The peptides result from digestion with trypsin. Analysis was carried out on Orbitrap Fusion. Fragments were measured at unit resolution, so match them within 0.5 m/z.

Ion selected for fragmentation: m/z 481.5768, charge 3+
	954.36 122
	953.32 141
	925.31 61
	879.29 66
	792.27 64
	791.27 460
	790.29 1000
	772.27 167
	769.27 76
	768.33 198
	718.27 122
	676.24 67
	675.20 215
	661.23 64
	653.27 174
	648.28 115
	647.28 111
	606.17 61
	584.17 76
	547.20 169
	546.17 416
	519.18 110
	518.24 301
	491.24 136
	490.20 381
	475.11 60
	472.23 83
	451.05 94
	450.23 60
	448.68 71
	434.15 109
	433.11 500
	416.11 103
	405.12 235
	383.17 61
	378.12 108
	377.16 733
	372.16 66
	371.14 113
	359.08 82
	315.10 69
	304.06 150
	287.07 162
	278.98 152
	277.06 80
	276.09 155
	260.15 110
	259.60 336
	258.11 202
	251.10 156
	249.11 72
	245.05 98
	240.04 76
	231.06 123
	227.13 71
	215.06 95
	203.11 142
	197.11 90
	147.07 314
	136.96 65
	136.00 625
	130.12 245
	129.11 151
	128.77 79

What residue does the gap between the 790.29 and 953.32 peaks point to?
The gap comes to 163.03. The residue that fits is tyrosine (Y), residue mass 163.06.

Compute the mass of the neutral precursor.
Result 1441.709 Da; calc: (m/z − 1.00728) × 3.

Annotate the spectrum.
b6	790.29
y3	377.16
imm(Y)	136.00
b3	433.11
b6 13C	791.27
b4	546.17
y4	490.20
y1	147.07
a4	518.24
a3	405.12
b5	675.20
y2-H2O	258.11
y6	768.33
y5	653.27
b4 13C	547.20
b6-H2O	772.27
b2-NH3	287.07
y2	276.09
y1-H2O	129.11
b2	304.06
b7	953.32
y4 13C	491.24
y10++	648.28
b3 13C	434.15
y3 13C	378.12
b3-NH3	416.11
y4-H2O	472.23
y3-H2O	359.08
b9++	584.17
y6 13C	769.27
b5 13C	676.24
y7-H2O	879.29

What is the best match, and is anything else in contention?
FREIEDYITEK [confident]